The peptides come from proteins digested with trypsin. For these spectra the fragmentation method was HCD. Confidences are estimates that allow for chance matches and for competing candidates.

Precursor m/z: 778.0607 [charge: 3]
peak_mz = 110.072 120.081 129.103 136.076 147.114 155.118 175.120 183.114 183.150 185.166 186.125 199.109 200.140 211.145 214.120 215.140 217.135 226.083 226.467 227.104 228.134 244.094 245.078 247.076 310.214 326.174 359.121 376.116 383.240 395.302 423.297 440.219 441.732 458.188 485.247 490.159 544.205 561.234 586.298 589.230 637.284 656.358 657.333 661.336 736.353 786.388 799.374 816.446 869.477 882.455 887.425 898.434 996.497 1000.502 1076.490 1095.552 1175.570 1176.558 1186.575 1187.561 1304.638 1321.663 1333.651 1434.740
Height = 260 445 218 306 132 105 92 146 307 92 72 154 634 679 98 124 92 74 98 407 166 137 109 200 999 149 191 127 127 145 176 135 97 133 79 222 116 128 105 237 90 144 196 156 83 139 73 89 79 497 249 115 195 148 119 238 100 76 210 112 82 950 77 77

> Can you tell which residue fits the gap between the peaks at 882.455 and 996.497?
The gap is 114.042, which matches asparagine (N), residue mass 114.043.

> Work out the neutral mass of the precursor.
Evaluating 3 × (m/z − 1.00728) gives 2331.160 Da.

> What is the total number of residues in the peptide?
The peptide is 21 residues long.

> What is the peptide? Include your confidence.
1. MDENVPLVIPEVNPEAMAHVK: 99%

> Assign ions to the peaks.
110.072: Imm-H
129.103: y1-H2O+
147.114: y1+
247.076: b2+
310.214: internal VPL
326.174: internal PEV
359.121: internal DEN
376.116: b3+
383.240: y3+
423.297: internal PLVI
440.219: internal ENVP
441.732: y8++
458.188: internal DENV
490.159: b4+
561.234: a5+
589.230: b5+
637.284: internal PEAMAH
656.358: y6+
661.336: y12++
799.374: b7+
882.455: y8+
898.434: b8+
996.497: y9+
1095.552: y10+
1304.638: y12-NH3+
1321.663: y12+
1434.740: y13+

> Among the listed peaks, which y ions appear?
y1, y3, y6, y8, y9, y10, y12 and y13.